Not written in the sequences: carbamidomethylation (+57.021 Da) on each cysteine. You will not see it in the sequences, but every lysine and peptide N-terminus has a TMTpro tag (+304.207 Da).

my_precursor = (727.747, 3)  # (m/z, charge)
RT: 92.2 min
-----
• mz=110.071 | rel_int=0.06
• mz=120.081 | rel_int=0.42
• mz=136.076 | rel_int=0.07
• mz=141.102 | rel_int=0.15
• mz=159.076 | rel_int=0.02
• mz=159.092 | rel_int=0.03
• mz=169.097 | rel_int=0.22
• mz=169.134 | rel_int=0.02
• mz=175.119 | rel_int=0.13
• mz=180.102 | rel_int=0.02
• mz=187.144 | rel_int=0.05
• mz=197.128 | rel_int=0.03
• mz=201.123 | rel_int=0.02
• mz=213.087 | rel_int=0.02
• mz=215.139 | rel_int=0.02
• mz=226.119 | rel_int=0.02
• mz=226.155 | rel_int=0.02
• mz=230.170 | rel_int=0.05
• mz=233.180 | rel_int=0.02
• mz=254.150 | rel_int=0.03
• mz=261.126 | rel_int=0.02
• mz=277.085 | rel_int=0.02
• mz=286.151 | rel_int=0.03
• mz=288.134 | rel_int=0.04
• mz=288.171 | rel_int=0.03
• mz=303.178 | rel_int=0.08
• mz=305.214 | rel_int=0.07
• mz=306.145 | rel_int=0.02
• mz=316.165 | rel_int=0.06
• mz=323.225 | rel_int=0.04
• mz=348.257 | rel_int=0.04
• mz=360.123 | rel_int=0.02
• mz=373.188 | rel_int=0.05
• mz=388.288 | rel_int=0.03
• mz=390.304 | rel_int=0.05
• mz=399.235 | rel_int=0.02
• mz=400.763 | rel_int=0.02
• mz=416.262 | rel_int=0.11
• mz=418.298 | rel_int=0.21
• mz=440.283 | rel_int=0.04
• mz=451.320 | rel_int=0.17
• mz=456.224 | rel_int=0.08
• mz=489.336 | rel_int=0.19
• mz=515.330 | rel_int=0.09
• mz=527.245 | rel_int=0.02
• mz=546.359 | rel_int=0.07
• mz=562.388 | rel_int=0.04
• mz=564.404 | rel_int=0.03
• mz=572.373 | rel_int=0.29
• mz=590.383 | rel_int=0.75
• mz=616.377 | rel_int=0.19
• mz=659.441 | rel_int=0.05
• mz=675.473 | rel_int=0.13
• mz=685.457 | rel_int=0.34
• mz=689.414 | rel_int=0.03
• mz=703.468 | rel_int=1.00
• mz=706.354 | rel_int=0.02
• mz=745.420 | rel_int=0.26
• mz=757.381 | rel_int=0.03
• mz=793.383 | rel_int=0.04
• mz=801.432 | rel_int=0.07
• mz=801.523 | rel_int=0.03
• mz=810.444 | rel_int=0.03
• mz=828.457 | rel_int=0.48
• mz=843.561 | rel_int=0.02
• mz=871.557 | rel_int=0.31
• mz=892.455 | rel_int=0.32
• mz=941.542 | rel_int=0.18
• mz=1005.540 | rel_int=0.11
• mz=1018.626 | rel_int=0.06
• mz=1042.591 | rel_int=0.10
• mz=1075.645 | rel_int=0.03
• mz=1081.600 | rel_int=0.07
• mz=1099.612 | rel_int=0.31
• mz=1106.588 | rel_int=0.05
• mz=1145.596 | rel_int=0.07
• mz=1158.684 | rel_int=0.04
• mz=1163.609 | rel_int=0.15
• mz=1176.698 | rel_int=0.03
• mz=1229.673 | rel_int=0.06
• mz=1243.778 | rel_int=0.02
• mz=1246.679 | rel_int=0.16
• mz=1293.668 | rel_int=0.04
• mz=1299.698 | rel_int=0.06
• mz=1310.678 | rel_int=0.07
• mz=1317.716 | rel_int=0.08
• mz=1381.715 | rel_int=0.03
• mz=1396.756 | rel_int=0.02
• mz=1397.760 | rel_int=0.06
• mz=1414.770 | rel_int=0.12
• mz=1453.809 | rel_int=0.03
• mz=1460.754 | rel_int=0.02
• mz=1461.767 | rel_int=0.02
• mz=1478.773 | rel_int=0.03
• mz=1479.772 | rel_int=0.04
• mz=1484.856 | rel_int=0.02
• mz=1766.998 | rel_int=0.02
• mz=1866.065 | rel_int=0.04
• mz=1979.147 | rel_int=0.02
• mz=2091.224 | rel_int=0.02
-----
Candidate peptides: {"IATIPAFGTIM[+15.9949]ETVIQR": 0.99}
Mods: oxidation on M11; Elemental formula: C92[13C]7H166N22[15N]2O28S; Matched intensity: 82%; Protein: RAB11-binding protein RELCH (Relch, A0A8I5ZRA1); Species: Rattus norvegicus; Stretches of unproven order: none
Matched peaks: 120.081 = Imm-F | 141.102 = PA-28 internal | 159.076 = GT internal | 169.097 = PA internal | 175.119 = y1 | 187.144 = TI-28 internal | 197.128 = TI-18 internal | 201.123 = TV internal | 215.139 = TI internal | 261.126 = IM[+15.9949] internal | 277.085 = M[+15.9949]E internal | 286.151 = y2-17 | 288.134 = FGT-18 internal | 303.178 = y2 | 305.214 = cleaved tag | 306.145 = FGT internal | 316.165 = PAF internal | 373.188 = PAFG internal | 390.304 = a1 | 399.235 = y3-17 | 416.262 = y3 | 418.298 = b1 | 489.336 = b2 | 515.330 = y4 | 562.388 = a3 | 572.373 = b3-18 | 590.383 = b3 | 616.377 = y5 | 675.473 = a4 | 685.457 = b4-18 | 703.468 = b4 | 745.420 = y6 | 828.457 = y7-64 | 843.561 = a6 | 871.557 = b6 | 892.455 = y7 | 941.542 = y8-64 | 1005.540 = y8 | 1018.626 = b7 | 1042.591 = y9-64 | 1075.645 = b8 | 1099.612 = y10-64 | 1106.588 = y9 | 1145.596 = y10-18 | 1158.684 = b9-18 | 1163.609 = y10 | 1176.698 = b9 | 1246.679 = y11-64 | 1310.678 = y11 | 1317.716 = y12-64 | 1381.715 = y12 | 1414.770 = y13-64 | 1460.754 = y13-18 | 1461.767 = y13-18 M+1 | 1478.773 = y13 | 1479.772 = y13 M+1

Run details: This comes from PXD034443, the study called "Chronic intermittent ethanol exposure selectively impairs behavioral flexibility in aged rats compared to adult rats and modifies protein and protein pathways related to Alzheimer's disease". Sampled organism(s): Rattus norvegicus. Recorded for this sample: material: hippocampus; time: young adult (8 weeks old at start); tmt mix: ethanol gavage and water gavage rats; fraction: 15. Digestion was done with trypsin. Run on Q Exactive HF.